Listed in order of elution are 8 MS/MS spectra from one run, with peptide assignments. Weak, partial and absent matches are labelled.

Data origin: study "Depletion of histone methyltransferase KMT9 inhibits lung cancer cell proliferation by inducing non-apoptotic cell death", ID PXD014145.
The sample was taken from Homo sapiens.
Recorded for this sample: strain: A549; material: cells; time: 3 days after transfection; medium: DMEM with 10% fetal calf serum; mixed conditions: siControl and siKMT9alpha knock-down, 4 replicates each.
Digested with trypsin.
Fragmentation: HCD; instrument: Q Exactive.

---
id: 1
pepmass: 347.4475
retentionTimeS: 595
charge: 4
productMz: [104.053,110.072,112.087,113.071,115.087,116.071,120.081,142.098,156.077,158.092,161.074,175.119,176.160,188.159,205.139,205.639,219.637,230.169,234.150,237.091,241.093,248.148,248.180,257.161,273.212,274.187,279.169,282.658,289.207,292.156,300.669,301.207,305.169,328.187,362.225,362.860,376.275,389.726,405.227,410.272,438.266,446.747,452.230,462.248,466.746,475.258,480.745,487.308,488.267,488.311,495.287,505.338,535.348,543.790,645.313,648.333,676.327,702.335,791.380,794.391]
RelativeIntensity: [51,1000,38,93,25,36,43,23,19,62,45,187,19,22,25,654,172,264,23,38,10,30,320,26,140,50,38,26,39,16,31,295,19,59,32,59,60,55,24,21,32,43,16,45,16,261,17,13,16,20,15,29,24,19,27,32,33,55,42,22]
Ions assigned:
y1 376.275
y5^2+ 475.258
y6^2+ 543.790
y6^3+ 362.860
b1 301.207
b2 438.266
b2^2+ 219.637
y2-NH3 487.308
y5-NH3^2+ 466.746
a1 273.212
a2 410.272
immonium H 110.072
immonium R-NH3 112.087
tag ion 230.169
Putative peptide: [+229.1629]-AHREC[+57.0215]QK[+229.1629]
Estimated confidence: doubtful
Also possible: none

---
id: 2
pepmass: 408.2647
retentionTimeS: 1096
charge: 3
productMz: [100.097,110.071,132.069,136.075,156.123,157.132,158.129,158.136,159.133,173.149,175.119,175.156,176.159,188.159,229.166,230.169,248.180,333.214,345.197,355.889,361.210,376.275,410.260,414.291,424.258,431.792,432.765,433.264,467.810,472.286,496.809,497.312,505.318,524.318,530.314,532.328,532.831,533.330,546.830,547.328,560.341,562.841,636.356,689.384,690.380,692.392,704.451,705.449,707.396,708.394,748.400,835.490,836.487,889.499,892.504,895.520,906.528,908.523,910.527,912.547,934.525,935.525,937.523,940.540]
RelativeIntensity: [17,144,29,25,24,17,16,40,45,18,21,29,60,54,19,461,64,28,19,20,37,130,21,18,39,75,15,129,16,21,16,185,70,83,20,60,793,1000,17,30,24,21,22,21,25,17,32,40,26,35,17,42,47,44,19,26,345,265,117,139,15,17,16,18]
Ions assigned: no assignments
Putative peptide: no peptide assigned

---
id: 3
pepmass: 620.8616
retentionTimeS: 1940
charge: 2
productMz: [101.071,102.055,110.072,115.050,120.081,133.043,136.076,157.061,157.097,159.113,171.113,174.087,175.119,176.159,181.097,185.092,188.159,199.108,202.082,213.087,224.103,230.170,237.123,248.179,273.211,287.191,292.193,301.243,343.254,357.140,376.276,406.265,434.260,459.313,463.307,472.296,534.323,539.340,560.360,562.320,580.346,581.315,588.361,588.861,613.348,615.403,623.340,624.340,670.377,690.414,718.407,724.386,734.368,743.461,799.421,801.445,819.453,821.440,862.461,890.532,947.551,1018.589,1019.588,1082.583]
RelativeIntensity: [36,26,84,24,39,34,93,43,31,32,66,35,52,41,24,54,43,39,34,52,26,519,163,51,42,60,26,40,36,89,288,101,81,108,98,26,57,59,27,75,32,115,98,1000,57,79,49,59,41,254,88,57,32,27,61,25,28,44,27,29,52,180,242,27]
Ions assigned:
y1 376.276
b1 287.191
b2 434.260
b3 562.320
b5 718.407
y2-CH4SO 459.313
y4-CH4SO 615.403
y5-CH4SO 743.461
y6-CH4SO 890.532
b6-CH4SO 801.445
a2 406.265
a3 534.323
a5 690.414
precursor-CH4SO^2+ 588.861
immonium Q 101.071
immonium F 120.081
tag ion 230.170
Putative peptide: [+229.1629]-GFQGVM[+15.9949]K[+229.1629]
Estimated confidence: leaning
Also possible: none

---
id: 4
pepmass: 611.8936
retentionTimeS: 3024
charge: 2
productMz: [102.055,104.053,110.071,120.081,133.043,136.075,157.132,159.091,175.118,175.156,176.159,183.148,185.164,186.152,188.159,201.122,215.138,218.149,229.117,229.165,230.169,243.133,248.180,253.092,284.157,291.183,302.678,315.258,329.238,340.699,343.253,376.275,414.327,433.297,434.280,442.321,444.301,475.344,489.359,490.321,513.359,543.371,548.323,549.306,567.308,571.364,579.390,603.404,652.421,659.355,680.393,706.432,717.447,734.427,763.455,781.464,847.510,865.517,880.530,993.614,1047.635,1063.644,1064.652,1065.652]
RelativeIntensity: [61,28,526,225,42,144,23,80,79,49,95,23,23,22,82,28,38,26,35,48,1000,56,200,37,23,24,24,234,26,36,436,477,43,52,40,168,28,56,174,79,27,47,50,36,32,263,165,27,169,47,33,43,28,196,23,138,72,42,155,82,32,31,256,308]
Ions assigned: no assignments
Putative peptide: unknown

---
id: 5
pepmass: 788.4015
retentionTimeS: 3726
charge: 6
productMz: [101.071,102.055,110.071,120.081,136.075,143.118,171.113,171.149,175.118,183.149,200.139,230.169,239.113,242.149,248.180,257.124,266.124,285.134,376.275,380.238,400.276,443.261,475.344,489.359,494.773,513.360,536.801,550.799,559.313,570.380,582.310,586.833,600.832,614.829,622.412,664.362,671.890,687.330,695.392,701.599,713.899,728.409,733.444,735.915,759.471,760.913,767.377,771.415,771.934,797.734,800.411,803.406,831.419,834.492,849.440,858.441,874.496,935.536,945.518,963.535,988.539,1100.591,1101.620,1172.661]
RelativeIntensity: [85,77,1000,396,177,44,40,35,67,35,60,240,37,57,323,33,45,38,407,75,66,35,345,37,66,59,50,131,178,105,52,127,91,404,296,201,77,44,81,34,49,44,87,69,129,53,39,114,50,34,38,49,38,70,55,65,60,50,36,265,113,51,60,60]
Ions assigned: no assignments
Putative peptide: no confident match

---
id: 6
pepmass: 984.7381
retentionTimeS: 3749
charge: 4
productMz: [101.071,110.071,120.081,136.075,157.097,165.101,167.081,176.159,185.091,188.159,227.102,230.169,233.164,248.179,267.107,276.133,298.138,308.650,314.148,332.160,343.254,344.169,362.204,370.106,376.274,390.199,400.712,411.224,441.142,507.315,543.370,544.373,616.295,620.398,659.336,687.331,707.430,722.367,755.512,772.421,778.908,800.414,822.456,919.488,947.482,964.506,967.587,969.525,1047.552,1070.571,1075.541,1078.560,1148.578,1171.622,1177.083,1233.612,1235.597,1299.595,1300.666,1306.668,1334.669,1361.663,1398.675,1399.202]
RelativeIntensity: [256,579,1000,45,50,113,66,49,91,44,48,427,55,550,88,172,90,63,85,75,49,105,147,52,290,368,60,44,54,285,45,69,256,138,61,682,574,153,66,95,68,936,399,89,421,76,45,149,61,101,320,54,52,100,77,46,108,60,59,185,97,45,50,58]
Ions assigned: no assignments
Putative peptide: no peptide assigned

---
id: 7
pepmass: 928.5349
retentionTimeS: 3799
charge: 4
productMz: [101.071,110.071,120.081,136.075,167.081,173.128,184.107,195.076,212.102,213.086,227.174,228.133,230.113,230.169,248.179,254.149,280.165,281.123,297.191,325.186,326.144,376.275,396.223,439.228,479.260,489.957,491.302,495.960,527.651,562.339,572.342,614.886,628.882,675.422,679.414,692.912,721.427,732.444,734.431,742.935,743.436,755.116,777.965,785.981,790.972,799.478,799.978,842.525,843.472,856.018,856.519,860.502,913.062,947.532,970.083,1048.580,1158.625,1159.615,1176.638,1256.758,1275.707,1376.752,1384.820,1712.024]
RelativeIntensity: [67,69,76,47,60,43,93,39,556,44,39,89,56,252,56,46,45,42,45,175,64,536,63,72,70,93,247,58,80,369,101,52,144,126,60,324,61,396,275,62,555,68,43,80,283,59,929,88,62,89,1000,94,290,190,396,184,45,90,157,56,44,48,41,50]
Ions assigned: no assignments
Putative peptide: no confident match

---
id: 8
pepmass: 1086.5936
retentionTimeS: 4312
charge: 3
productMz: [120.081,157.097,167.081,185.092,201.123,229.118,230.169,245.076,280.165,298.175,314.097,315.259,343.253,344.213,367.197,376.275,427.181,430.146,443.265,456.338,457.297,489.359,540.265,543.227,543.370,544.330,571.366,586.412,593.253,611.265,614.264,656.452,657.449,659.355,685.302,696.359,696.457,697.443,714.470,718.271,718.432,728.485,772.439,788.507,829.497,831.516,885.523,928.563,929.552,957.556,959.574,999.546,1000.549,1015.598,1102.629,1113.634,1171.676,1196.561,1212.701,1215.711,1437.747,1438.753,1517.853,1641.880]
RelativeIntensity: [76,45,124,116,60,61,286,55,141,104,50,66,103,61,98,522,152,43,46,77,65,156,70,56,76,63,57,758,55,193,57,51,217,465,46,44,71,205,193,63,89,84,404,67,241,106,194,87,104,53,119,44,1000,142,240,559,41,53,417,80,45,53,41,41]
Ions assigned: no assignments
Putative peptide: no peptide assigned
Seems to contain ions of: [+229.1629]-ILSISADIETIGEILK[+229.1629] (2+), giving y1 376.275, b2 456.338, y2 489.359, b3 543.370, b4 656.452, y5 788.507, b7 929.552, b9 1171.676, y12 1517.853